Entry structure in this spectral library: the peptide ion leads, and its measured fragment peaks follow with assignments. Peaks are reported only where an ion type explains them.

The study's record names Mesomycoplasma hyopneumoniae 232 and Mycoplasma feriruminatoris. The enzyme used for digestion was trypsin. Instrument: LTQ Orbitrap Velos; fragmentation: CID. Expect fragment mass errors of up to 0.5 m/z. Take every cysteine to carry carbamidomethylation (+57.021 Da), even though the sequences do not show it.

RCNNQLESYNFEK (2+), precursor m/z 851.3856
#1 pic 423.23 / 11 y3+
#2 pic 520.33 / 12 y4-NH3+
#3 pic 537.25 / 14 y4+
#4 pic 545.28 / 7 b4+
#5 pic 656.39 / 5 b5-NH3+
#6 pic 673.35 / 22 b5+
#7 pic 674.47 / 7 b5+ M+1
#8 pic 700.40 / 14 y5+
#9 pic 714.01 / 26 b11++
#10 pic 786.25 / 38 b6+
#11 pic 787.34 / 68 y6+
#12 pic 887.44 / 13 a7+
#13 pic 898.42 / 21 b7-NH3+ or y7-H2O+
#14 pic 915.40 / 100 b7+
#15 pic 984.49 / 13 b8-H2O+
#16 pic 985.51 / 10 b8-H2O+ M+1
#17 pic 1002.49 / 30 b8+
#18 pic 1003.43 / 17 b8+ M+1
#19 pic 1029.50 / 9 y8+
#20 pic 1148.49 / 6 b9-NH3+
#21 pic 1165.48 / 36 b9+
#22 pic 1166.55 / 15 b9+ M+1
#23 pic 1262.60 / 9 b10-NH3+
#24 pic 1279.63 / 27 b10+
#25 pic 1280.59 / 21 b10+ M+1
#26 pic 1426.60 / 19 b11+
#27 pic 1427.65 / 15 b11+ M+1
#28 pic 1555.66 / 25 b12+
#29 pic 1556.80 / 20 b12+ M+1
Chance of being right: 99%